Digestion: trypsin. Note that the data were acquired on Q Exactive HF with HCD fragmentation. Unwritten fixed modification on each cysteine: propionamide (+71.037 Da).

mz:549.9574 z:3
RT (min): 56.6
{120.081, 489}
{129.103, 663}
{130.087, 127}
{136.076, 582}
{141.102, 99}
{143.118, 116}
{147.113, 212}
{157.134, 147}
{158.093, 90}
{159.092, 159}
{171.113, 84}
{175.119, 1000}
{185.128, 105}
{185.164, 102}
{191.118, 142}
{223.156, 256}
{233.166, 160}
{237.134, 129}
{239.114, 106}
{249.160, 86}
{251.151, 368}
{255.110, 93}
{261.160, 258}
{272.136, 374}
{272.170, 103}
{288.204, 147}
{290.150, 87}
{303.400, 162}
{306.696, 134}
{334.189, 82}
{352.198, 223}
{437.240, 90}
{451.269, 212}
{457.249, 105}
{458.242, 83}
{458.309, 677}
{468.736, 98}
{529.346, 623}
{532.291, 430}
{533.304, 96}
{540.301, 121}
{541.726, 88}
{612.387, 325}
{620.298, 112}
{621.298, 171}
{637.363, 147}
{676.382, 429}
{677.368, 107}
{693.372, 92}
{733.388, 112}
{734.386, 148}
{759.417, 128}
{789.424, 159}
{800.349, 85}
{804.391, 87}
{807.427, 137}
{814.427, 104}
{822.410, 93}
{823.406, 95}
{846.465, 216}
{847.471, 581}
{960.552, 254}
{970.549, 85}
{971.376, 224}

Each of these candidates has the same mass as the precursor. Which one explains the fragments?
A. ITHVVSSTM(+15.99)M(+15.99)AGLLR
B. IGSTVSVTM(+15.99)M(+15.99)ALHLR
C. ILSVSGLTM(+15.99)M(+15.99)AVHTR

Choice A (ITHVVSSTM(+15.99)M(+15.99)AGLLR).

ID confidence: 99%
Explained peaks:
175.119 → y1
288.204 → y2
458.309 → y4
529.346 → y5
676.382 → y6
823.406 → y7
352.198 → b3
451.269 → b4
637.363 → b6
158.093 → y1-NH3
612.387 → y6-CH4SO
759.417 → y7-CH4SO
334.189 → b3-H2O
807.427 → b8-H2O